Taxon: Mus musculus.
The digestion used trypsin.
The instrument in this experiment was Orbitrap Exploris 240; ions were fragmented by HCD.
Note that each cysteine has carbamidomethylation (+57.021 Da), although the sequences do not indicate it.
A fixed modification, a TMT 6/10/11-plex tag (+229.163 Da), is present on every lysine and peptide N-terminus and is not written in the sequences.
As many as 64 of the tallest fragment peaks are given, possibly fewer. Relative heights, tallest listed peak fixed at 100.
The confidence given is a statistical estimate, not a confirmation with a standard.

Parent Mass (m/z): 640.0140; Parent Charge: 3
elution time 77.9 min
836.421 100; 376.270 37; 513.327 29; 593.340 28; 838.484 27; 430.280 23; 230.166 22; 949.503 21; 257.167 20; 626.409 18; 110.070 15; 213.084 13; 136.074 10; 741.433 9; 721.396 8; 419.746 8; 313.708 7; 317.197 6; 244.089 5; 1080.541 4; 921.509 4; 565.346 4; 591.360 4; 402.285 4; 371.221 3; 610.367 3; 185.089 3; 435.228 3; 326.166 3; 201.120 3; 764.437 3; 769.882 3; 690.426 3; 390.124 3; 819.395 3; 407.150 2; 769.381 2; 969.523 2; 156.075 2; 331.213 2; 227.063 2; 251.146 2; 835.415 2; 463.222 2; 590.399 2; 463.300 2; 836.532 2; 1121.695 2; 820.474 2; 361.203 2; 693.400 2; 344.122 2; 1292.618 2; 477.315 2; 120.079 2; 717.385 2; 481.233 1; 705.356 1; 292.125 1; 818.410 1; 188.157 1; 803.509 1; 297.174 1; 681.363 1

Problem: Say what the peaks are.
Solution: y1 +K (376.270); y2 +H (513.327); y2++ (257.167); y3 +L (626.409); y3++ (313.708); y4 +D (741.433); y4++ (371.221); y5 +P (838.484); y5++ (419.746); y6 +M (969.523); b1 +S (317.197); b2 +L (430.280); b3 +Y (593.340); b4 +Q (721.396); b5 +D (836.421); b6 +L (949.503); b7 +M (1080.541); b9 +PD (1292.618); y5-H2O (820.474); b5-H2O (818.410); b5-NH3 (819.395); a2 (402.285); a3 (565.346); a4 (693.400); a6 (921.509); int. PD-CO (185.089); int. PD (213.084); int. QD (244.089); int. LH (251.146); int. YQ (292.125); int. PDL (326.166); int. MPD (344.122); int. YQD (407.150); int. PDLH (463.222); imm. H (110.070); imm. Y (136.074); tag ion (230.166)

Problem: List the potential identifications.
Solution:
#1 SLYQDLMPDLHK, high, 99%